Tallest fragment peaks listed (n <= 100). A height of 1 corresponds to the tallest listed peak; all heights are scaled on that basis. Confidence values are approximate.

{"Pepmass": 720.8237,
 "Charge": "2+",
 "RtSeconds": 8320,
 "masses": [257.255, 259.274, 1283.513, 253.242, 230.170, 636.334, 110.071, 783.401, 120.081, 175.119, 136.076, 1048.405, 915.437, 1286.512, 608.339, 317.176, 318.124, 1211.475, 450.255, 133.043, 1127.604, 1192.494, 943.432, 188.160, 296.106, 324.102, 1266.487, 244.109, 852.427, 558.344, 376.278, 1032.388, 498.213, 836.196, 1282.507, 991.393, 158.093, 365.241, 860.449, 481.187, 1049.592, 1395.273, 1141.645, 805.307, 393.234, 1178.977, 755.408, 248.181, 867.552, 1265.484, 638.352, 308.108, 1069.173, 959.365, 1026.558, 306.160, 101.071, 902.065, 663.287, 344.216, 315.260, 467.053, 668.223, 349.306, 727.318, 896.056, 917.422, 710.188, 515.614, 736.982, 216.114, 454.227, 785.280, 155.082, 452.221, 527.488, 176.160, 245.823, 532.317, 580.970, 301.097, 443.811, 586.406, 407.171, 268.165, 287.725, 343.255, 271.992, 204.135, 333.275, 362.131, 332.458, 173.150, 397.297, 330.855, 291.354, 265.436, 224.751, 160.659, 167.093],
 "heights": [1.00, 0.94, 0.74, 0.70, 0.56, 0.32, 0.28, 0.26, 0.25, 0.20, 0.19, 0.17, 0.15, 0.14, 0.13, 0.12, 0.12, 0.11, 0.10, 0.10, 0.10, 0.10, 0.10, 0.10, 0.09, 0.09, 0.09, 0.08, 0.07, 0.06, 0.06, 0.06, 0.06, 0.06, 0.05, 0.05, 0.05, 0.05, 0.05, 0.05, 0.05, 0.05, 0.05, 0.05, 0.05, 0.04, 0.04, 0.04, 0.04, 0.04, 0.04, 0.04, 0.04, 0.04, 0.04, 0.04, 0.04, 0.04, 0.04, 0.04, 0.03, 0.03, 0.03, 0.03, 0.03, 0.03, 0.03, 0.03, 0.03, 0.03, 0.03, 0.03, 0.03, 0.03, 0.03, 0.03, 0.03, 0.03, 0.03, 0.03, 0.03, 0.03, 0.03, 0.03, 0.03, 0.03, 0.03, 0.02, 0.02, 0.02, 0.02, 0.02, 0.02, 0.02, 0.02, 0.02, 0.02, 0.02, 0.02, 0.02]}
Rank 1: (+229.16)-YGWFC(+57.02)YC(+57.02)R - 0.99
PTMs: a TMT 6/10/11-plex tag on the N-terminus, carbamidomethylation on C5 and carbamidomethylation on C7; Matched intensity: 31%; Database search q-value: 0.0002; Source protein: Uncharacterized protein (MGAL_10B054186, A0A8B6DIV3); Order not fixed by the main ion series: Y6-C7
Annotation:
m/z 120.081: imm(F)
m/z 133.043: imm(C(cam))
m/z 136.076: imm(Y)
m/z 158.093: y1-NH3
m/z 175.119: y1
m/z 230.170: cleaved tag
m/z 318.124: y2-NH3
m/z 365.241: a1
m/z 393.234: b1
m/z 450.255: b2
m/z 481.187: y3-NH3
m/z 498.213: y3
m/z 608.339: a3
m/z 636.334: b3
m/z 755.408: a4
m/z 783.401: b4
m/z 805.307: y5
m/z 915.437: a5
m/z 943.432: b5
m/z 991.393: y6
m/z 1048.405: y7

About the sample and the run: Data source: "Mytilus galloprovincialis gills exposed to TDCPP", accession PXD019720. Biological source: Mytilus galloprovincialis. Conditions of this sample: run type: fraction series; material: gills; mixed conditions: control, solvent control (acetone) and TDCPP 10 µg/L at 7 and 28 days; extract: high pH reversed-phase peptide fraction; fraction: fraction 7. Peptides were produced with trypsin as the protease. The instrument used was LTQ Orbitrap Elite.